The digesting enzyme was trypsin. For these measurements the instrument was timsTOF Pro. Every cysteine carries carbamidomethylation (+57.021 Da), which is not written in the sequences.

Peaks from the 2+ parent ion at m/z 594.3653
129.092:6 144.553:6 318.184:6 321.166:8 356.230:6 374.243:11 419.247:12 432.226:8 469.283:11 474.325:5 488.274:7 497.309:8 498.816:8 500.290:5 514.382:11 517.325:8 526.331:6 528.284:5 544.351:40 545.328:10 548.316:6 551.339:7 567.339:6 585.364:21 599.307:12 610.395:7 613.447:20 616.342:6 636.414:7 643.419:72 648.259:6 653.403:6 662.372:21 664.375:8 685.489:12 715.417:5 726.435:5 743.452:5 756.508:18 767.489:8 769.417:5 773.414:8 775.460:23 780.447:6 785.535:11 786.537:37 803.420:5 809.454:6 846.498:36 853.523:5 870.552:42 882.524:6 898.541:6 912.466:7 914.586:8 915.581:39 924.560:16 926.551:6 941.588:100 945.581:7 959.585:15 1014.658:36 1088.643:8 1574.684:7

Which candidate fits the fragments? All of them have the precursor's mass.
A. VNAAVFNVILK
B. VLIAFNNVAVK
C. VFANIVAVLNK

Candidate C. Counting the matched b and y ions gives 1 for A, 2 for B and 10 for C.

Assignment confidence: very strong, 99%
Peak labels: 318.184 (b3) | 356.230 (y3-H2O) | 374.243 (y3) | 432.226 (b4) | 528.284 (b5-NH3) | 544.351 (y5) | 585.364 (precursor-H2O²⁺) | 643.419 (y6) | 715.417 (b7) | 756.508 (y7) | 853.523 (y8-NH3) | 870.552 (y8) | 924.560 (y9-NH3) | 941.588 (y9) | 1088.643 (y10)